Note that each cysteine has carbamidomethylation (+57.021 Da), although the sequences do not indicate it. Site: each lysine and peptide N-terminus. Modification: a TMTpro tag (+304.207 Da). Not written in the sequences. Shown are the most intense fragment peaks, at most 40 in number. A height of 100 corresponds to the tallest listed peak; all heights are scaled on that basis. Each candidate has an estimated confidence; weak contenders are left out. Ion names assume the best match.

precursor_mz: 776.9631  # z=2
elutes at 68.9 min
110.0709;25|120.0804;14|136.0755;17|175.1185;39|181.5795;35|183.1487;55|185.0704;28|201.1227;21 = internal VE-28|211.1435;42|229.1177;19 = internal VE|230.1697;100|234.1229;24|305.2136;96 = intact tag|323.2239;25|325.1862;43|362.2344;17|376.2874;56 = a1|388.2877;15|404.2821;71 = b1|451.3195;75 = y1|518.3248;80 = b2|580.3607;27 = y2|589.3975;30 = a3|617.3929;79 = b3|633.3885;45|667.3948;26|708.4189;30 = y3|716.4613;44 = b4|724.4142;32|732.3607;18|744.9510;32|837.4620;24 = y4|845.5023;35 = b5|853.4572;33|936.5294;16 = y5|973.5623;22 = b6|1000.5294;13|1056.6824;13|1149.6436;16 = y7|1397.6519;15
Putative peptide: VNVVEQEK
Confidence in the match: 99%
Mods: only the fixed ones; Molecular formula: C56[13C]14H119N13[15N]4O21; Matched intensity: 51%; Bond coverage: 7 of 7; Stretches of unproven order: none

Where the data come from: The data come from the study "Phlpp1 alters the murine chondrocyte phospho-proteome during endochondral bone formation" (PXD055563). organism=Mus musculus. Recorded for this sample: material: chondrocytes; extract: total protein (unenriched); fraction: 02. Protease used: trypsin. MS used: Orbitrap Fusion Lumos.